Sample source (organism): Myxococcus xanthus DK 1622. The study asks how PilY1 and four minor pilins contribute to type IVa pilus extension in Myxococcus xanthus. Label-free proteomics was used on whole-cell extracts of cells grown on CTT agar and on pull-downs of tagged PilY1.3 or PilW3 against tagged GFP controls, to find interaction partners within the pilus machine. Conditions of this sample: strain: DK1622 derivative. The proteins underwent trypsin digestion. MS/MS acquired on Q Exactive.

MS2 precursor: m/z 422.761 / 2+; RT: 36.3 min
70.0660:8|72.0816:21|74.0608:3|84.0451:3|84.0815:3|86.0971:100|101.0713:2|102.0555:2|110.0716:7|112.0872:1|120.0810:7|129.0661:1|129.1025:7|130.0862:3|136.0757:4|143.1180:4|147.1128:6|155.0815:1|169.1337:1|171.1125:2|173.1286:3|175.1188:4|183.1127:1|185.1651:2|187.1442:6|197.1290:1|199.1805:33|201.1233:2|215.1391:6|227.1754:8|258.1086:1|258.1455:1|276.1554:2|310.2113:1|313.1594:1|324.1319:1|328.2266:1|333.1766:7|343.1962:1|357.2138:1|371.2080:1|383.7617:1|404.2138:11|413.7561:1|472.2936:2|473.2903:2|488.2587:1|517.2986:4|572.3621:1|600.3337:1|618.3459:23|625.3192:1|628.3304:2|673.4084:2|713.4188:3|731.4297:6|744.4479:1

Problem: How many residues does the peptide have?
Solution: 8 residues long.

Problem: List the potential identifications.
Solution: LLTLAGEK (0.99)

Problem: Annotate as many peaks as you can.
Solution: imm. T 74.0608, imm. E-H2O 84.0451, imm. K-NH3 84.0815, imm. L/I 86.0971, int AG-CO 101.0713, imm. E 102.0555, int AG 129.0661, y1-H2O 129.1025, y1-NH3 130.0862, y1 147.1128, int LT-CO 187.1442, int LT-H2O 197.1290, a2 199.1805, int LT 215.1391, b2 227.1754, int AGE 258.1086, y2-H2O 258.1455, y2 276.1554, b3-H2O 310.2113, b3 328.2266, y3 333.1766, int TLAG 343.1962, y7-H2O(2+) 357.2138, y4 404.2138, precursor-H2O(2+) 413.7561, y5 517.2986, y6-H2O 600.3337, y6 618.3459, y7-H2O 713.4188, y7 731.4297

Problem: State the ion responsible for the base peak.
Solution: Identity of m/z 86.0971: imm. L/I - the immonium ion of leucine or isoleucine.

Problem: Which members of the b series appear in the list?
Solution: b2 and b3.

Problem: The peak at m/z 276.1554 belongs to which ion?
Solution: Identity of m/z 276.1554: y2 - the last 2 residues (EK), charge 1+.